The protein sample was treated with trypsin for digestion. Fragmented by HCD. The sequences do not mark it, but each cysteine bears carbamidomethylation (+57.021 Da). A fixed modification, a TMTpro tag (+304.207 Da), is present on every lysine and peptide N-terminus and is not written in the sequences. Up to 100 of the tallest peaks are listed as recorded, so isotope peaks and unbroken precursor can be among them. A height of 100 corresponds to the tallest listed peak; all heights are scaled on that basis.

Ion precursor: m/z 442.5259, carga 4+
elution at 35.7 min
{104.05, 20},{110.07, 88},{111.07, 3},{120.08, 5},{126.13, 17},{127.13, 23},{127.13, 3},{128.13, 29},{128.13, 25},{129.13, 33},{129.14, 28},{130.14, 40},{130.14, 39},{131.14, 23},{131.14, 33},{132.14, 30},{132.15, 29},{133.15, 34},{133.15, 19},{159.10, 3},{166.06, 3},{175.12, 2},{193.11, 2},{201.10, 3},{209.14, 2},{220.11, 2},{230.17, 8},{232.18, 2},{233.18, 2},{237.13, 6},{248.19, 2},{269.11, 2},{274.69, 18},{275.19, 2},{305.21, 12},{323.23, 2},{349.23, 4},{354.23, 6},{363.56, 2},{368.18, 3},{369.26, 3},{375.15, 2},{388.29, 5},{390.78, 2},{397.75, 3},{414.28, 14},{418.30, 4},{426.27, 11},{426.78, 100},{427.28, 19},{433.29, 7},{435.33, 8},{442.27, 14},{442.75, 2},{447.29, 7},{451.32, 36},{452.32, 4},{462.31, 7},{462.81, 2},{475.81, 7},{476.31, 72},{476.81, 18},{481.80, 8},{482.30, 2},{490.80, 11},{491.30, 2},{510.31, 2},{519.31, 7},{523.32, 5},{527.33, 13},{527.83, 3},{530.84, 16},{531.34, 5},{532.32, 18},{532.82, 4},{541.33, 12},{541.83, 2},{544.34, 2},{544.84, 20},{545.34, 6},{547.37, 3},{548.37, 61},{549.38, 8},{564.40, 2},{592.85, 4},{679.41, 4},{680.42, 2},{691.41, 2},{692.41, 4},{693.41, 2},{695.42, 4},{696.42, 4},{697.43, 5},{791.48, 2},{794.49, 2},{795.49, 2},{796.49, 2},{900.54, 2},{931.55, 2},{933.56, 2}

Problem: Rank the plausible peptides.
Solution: KDVHMPK [almost certain, 98%]

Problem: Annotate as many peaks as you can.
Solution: imm(M) at 104.05 | imm(H) at 110.07 | imm(H) M+1 at 111.07 | reporter at 126.13 | reporter at 127.13 | reporter at 127.13 | reporter at 128.13 | reporter at 128.13 | reporter at 129.13 | reporter at 129.14 | reporter at 130.14 | reporter at 130.14 | reporter at 131.14 | reporter at 131.14 | reporter at 132.14 | reporter at 132.15 | reporter at 133.15 | reporter at 133.15 | VH-CO internal at 209.14 | VH internal at 237.13 | HM internal at 269.11 | y2++ at 274.69 | y2++ M+1 at 275.19 | tag ion at 305.21 | b4+++ at 363.56 | VHM internal at 368.18 | b1++ at 369.26 | b2++ at 426.78 | b2++ M+1 at 427.28 | y1 at 451.32 | y1 M+1 at 452.32 | b3++ at 476.31 | b3++ M+1 at 476.81 | b4++ at 544.84 | b4++ M+1 at 545.34 | y2 at 548.37 | y2 M+1 at 549.38 | y3 at 679.41 | y3 M+1 at 680.42

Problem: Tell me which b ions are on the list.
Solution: b1, b2, b3 and b4.

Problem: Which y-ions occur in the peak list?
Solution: y1, y2 and y3.